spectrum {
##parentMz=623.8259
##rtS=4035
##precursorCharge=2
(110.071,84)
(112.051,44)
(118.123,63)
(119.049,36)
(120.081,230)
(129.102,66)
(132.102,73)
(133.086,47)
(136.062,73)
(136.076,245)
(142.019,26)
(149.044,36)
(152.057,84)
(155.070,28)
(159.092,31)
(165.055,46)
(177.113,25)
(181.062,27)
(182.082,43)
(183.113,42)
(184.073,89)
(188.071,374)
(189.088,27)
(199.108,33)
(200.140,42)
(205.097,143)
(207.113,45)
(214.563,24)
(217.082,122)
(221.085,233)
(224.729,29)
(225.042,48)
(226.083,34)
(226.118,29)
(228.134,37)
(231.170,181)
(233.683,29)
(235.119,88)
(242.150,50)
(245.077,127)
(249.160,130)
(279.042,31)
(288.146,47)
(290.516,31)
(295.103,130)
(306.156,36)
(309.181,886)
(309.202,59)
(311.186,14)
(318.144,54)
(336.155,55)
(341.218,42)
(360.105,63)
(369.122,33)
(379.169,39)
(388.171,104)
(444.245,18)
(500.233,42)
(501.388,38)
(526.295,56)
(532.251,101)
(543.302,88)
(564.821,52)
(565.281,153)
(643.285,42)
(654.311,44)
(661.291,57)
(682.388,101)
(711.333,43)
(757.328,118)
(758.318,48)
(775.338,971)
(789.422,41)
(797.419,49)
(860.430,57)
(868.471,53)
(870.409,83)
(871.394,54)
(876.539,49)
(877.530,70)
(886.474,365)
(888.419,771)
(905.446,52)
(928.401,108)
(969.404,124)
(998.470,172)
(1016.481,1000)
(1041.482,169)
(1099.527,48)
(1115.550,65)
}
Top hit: HPAPEENLQVL
Certainty: 0.99
Modifications: none
Chemical formula: C55H87N15O18
Monoisotopic mass: 1245.6354 Da
Precursor mass error: +1.5 ppm
Share of listed intensity explained: 44%
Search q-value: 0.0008
Protein match: Unconventional myosin-X (MYO10, Q9HD67)
Organism: Homo sapiens
Neutral mass: 1245.637 Da
Order not shown by the fragments: H1-P2, P4-E5
Peak labels: b9 1016.481 | b7 775.338 | b8 888.419 | y2 231.170 | b9-H2O 998.470 | b7-H2O 757.328 | b7^2+ 388.171 | b5 532.251 | b2 235.119 | imm(H) 110.071 | b8-H2O 870.409 | y1 132.102 | b10 1115.550 | b6 661.291 | a8 860.430 | b8-NH3 871.394 | int LQ 242.150 | b7-NH3 758.318 | b3-H2O 288.146 | int PEENLQ 711.333 | int NL-CO 200.140 | b6-H2O 643.285 | y3-H2O 341.218 | b9-NH3^2+ 500.233 | b7-H2O^2+ 379.169 | int NL 228.134 | b3 306.156
Further peaks fit a co-eluting peptide: DEDPTGNKALW (2+), giving y1 205.097 | b2 245.077 | b3 360.105 | y7 789.422 | y8 886.474 | b9 928.401 | b10 1041.482

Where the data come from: This sample is of Homo sapiens origin. Experimental condition: material: primary tumor tissue (rectum); clinical group: rectum adenocarcinoma; extract: HLA class I peptides (W6/32 immunoprecipitation). No protease was used to prepare these peptides. Instrument for these spectra: Orbitrap Ascend.